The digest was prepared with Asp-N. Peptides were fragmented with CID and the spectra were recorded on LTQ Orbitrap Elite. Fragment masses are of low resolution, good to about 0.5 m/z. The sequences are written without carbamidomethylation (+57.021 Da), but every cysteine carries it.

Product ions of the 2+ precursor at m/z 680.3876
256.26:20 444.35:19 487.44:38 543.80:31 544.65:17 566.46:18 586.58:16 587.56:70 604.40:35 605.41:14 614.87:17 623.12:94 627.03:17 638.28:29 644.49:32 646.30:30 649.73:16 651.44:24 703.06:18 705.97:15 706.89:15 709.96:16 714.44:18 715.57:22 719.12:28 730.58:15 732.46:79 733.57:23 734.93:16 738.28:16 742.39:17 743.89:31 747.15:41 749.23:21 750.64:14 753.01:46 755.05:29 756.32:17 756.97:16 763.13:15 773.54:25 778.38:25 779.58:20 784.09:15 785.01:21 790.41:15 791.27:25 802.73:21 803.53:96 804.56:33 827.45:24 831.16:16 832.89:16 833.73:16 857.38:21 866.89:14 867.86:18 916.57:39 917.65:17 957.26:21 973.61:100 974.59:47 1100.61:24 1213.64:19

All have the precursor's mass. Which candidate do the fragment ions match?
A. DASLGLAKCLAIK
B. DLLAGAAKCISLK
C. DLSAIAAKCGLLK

Pick A, DASLGLAKCLAIK. b and y ions matched in the spectrum: 13 for A, 4 for B and 6 for C.

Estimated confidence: 99%
Peak identities:
m/z 444.35: y4
m/z 604.40: y5 +C
m/z 732.46: y6 +K
m/z 803.53: y7 +A
m/z 916.57: y8 +L
m/z 973.61: y9 +G
m/z 487.44: y9 2+
m/z 543.80: y10 2+ +L
m/z 587.56: y11 2+ +S
m/z 623.12: y12 2+ +A
m/z 756.32: b8
m/z 1100.61: b11 +CLA
m/z 1213.64: b12 +I
m/z 605.41: y5 13C
m/z 733.57: y6 13C
m/z 804.56: y7 13C
m/z 917.65: y8 13C
m/z 974.59: y9 13C